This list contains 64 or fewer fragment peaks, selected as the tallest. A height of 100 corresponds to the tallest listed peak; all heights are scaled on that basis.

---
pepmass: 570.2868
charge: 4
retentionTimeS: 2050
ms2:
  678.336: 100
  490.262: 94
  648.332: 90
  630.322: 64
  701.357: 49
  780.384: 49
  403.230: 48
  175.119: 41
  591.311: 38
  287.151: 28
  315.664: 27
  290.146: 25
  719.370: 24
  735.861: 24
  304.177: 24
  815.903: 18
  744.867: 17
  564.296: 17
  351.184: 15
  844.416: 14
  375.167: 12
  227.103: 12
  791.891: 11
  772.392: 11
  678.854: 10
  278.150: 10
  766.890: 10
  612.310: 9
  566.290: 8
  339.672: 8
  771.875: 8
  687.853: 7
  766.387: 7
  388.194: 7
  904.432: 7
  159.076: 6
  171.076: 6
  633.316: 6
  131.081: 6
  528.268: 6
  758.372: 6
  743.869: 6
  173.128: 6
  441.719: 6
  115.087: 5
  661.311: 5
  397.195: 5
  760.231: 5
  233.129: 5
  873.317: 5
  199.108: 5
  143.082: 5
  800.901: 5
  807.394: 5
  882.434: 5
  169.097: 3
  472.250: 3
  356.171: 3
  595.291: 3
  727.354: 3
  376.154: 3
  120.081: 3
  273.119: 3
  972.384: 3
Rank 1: FRPYNPEERPTTAAGTSLDR (confidence 0.99)
PTMs: none; Formula: C98H152N30O33; Calculated monoisotopic mass: 2277.1138 Da; Measured neutral mass: 2277.118 Da; Stretches of unproven order: F1-R2, P3-Y4, E8-R9, P10-T12
Peak identities:
b5	678.336
y4	490.262
y6	648.332
y6-H2O	630.322
y7-H2O	701.357
b13^2+	780.384
y3	403.230
y1	175.119
y5	591.311
b2-NH3	287.151
y6-H2O^2+	315.664
y2	290.146
y7	719.370
b12-H2O^2+	735.861
b2	304.177
b14^2+	815.903
b12^2+	744.867
b4	564.296
y7-H2O^2+	351.184
b15^2+	844.416
int. PYN	375.167
int. PE	227.103
y15-H2O^2+	791.891
y8-H2O	772.392
y13-H2O^2+	678.854
b5^2+	339.672
b13-NH3^2+	771.875
y13^2+	687.853
b6^2+	388.194
b7	904.432
int. GT	159.076
int. GT-CO	131.081
int. AA-CO	115.087
b5-NH3	661.311
b9^3+	397.195
int. PT	199.108
int. AA	143.082
y15^2+	800.901
b14-NH3^2+	807.394
y4-H2O	472.250
b9^2+	595.291
immonium F	120.081
y2-NH3	273.119

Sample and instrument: The origin of the sample is Homo sapiens. Protein cleavage by trypsin. Acquired with HCD fragmentation.